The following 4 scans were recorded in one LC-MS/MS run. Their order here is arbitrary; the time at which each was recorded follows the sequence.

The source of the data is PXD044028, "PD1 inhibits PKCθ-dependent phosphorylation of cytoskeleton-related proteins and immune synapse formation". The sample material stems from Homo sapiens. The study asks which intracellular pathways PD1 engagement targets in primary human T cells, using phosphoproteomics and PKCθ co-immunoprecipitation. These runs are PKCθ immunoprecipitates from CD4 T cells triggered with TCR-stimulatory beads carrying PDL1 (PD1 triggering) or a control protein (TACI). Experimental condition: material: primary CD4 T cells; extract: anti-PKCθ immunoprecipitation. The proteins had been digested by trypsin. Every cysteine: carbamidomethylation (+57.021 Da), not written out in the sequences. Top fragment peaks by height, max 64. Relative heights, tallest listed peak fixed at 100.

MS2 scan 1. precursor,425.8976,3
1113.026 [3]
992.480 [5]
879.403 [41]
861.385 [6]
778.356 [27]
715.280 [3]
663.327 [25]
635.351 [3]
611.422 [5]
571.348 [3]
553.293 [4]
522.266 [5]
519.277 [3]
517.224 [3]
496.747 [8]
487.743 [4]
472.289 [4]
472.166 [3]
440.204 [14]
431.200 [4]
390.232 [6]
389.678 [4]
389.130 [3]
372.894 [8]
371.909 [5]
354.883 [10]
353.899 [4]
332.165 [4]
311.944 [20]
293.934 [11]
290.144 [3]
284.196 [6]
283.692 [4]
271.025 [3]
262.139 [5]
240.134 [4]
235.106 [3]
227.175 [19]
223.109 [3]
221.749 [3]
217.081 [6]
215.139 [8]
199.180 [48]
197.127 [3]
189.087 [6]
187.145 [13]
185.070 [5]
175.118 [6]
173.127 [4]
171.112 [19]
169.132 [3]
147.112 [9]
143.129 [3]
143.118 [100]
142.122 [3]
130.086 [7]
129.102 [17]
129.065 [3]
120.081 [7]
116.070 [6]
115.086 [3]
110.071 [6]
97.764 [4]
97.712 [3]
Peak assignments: 147.112 -> y1 +K; 262.139 -> y2 +D; 390.232 -> y3 +K; 519.277 -> y4 +E; 663.327 -> y6 +GS; 332.165 -> y6(2+); 778.356 -> y7 +D; 389.678 -> y7(2+); 879.403 -> y8 +T; 440.204 -> y8(2+); 992.480 -> y9 +L; 496.747 -> y9(2+); 553.293 -> y10(2+) +L; 171.112 -> b2 +GI; 284.196 -> b3 +L; 129.102 -> y1-H2O; 130.086 -> y1-NH3; 861.385 -> y8-H2O; 431.200 -> y8-H2O(2+); 487.743 -> y9-H2O(2+); 143.118 -> a2; 187.145 -> int(LT-CO); 189.087 -> int(TD-CO); 197.127 -> int(LT-H2O); 199.180 -> int(IL-CO); 215.139 -> int(LT); 217.081 -> int(TD); 227.175 -> int(IL); 389.130 -> int(DGSE)
Peptide call: GILLTDGSEKDK - confident, 99%
Recorded at 33.6 min

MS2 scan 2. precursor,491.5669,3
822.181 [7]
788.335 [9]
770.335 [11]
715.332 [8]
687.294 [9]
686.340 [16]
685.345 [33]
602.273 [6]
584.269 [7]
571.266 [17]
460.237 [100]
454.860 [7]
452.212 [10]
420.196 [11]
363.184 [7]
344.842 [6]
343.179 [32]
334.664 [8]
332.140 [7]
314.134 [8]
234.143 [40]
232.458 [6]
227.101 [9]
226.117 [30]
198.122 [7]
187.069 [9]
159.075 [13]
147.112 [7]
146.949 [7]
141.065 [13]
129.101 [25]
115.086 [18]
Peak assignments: 147.112 -> y1 +K; 234.143 -> y2 +S; 363.184 -> y3 +E; 460.237 -> y4 +P; 685.345 -> y6 +PQ; 343.179 -> y6(2+); 187.069 -> b2 +AD; 687.294 -> b7; 788.335 -> b8 +T; 129.101 -> y1-H2O; 571.266 -> y5-NH3; 334.664 -> y6-NH3(2+); 159.075 -> a2; 198.122 -> int(PQ-CO); 226.117 -> int(PQ); 227.101 -> int(PE); 314.134 -> int(PES); 452.212 -> int(PQPE)
Peptide call: ADGKEEGTPQPESK - confident, 99%
Recorded at 24.8 min

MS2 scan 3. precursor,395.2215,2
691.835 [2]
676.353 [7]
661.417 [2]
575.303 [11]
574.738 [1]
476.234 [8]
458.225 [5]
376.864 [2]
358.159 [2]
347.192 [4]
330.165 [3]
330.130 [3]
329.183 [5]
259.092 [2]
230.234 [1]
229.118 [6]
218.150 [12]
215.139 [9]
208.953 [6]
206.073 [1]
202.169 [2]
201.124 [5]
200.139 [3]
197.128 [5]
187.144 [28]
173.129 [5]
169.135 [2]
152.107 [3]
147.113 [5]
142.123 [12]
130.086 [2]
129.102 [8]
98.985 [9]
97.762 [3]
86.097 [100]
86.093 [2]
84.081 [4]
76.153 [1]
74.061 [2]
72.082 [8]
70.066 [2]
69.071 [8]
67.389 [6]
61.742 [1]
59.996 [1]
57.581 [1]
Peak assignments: 147.113 -> y1 +K; 218.150 -> y2 +A; 347.192 -> y3 +E; 476.234 -> y4 +E; 575.303 -> y5 +V; 676.353 -> y6 +T; 215.139 -> b2 +IT; 129.102 -> y1-H2O; 130.086 -> y1-NH3; 200.139 -> y2-H2O; 201.124 -> y2-NH3; 329.183 -> y3-H2O; 330.165 -> y3-NH3; 458.225 -> y4-H2O; 197.128 -> b2-H2O; 187.144 -> a2; 229.118 -> int(VE); 259.092 -> int(EE); 330.130 -> int(EEA); 358.159 -> int(VEE); 72.082 -> imm V; 74.061 -> imm T; 84.081 -> imm K-NH3; 86.097 -> imm L/I
Peptide call: ITVEEAK - confident, 99%
Recorded at 28.7 min

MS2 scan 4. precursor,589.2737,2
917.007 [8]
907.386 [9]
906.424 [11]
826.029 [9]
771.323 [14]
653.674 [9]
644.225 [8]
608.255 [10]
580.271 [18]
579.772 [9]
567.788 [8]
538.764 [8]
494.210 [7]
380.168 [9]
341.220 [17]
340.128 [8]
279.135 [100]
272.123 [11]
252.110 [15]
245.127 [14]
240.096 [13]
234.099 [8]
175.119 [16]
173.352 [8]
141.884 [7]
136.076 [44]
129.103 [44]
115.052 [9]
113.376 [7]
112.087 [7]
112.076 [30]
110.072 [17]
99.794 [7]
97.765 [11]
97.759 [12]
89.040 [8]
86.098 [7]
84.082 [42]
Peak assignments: 279.135 -> y2 +PY; 115.052 -> b2 +GG; 252.110 -> b3 +H; 380.168 -> b4 +Q; 494.210 -> b5 +N; 608.255 -> b6 +N; 771.323 -> b7 +Y; 234.099 -> b3-H2O; 580.271 -> p-H2O(2+); 84.082 -> imm K-NH3; 110.072 -> imm H; 136.076 -> imm Y
Peptide call: GGHQNNYKPY - confident, 99%
Recorded at 27.3 min